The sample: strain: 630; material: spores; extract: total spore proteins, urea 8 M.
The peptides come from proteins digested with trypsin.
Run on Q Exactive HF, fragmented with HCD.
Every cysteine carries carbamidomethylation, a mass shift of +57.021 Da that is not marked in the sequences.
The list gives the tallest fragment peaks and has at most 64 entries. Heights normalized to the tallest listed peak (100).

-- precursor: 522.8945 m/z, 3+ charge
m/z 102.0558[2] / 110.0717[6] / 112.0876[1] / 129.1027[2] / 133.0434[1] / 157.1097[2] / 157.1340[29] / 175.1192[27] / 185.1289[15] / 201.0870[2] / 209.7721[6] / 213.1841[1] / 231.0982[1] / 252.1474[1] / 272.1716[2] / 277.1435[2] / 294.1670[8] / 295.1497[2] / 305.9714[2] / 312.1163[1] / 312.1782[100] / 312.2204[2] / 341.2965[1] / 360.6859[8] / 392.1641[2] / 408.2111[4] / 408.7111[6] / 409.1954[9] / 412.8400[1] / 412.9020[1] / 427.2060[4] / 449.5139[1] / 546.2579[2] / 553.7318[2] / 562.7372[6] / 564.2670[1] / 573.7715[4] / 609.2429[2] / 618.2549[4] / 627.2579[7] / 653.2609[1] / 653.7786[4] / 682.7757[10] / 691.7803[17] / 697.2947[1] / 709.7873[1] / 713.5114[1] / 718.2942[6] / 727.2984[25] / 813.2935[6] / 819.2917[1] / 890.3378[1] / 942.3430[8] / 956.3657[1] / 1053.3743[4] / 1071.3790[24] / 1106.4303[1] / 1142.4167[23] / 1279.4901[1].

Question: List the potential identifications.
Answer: LAEECEDRHN[Deamidated]HR, probability 99%

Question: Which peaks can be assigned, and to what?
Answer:
102.0558 immonium E
110.0717 immonium H
112.0876 immonium R-17
133.0434 immonium C(cam)
157.1097 y(1)-18
157.1340 a(2)
175.1192 y(1)
185.1289 b(2)
201.0870 int(AE)
294.1670 y(2)-18
295.1497 y(2)-17
312.1782 y(2)
360.6859 y(5)^2+
409.1954 y(6)-18^2+
427.2060 y(3)
546.2579 y(4)-18
553.7318 y(8)-18^2+
562.7372 y(8)^2+
564.2670 y(4)
618.2549 y(9)-18^2+
627.2579 y(9)^2+
682.7757 y(10)-18^2+
691.7803 y(10)^2+
718.2942 y(11)-18^2+
727.2984 y(11)^2+

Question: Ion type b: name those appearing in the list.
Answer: b2.